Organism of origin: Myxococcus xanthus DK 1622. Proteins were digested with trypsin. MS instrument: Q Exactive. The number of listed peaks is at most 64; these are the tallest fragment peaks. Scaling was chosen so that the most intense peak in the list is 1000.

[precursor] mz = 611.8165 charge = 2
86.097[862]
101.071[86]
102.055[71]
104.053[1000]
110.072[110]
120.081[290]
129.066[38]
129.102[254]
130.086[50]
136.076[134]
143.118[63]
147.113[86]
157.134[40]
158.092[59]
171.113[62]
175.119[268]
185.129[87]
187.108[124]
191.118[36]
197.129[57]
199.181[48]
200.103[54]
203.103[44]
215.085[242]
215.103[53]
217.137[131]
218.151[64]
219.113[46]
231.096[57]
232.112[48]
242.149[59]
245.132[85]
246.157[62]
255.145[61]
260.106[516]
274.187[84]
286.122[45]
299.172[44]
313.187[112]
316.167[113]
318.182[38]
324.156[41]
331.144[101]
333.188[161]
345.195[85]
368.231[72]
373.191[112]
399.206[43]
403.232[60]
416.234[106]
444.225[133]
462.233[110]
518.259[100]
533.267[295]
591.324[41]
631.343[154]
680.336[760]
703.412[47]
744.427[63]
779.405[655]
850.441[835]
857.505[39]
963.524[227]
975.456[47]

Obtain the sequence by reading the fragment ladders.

The neutral mass of the precursor (m/z 611.8165, 2+) is 1221.618 Da.

Here is the y series, read from the C-terminus and starting from water plus a proton (19.018):
y1 175.119: +156.101 = R
y2 246.157: +71.038 = A
y3 333.188: +87.031 = S
y4 462.233: +129.045 = E
y5 533.267: +71.034 = A
y6 680.336: +147.069 = F
y7 779.405: +99.069 = V
y8 850.441: +71.036 = A
y9 963.524: +113.083 = L/I
Subtract the last y ion from the whole peptide (MH+): 259.10 = possibly C(+57.02) + V, or M + Q (order not shown)

b series, read from the N-terminus, starting from a proton (1.007):
b 129.066: +128.059 = possibly Q, or A + G (order not shown)
b 260.106: +131.040 = M
b 373.191: +113.085 = L/I
b 444.225: +71.034 = A

Reading, N- to C-terminus: {128.059}MLAVFAESAR (unresolved stretches are given as masses). Leu and Ile weigh the same, so both are written L.

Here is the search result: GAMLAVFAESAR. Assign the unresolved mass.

The gap of 128.059 is GA, calculated 128.059.
The whole peptide comes to 1221.618 Da, against 1221.618 measured.

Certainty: near certain
Marked peaks:
  86.097 L/I immonium
  101.071 a2
  102.055 E immonium
  104.053 M immonium
  120.081 F immonium
  129.066 b2
  143.118 internal AV-CO
  157.134 internal LA-CO
  158.092 y1-NH3
  171.113 internal AV
  175.119 y1
  185.129 internal LA
  191.118 internal FA-CO
  217.137 internal ML-CO
  219.113 internal FA
  232.112 a3
  245.132 internal ML
  246.157 y2
  260.106 b3
  316.167 internal AML
  318.182 internal AVF
  333.188 y3
  345.195 a4
  373.191 b4
  416.234 a5
  444.225 b5
  462.233 y4
  533.267 y5
  680.336 y6
  779.405 y7
  850.441 y8
  963.524 y9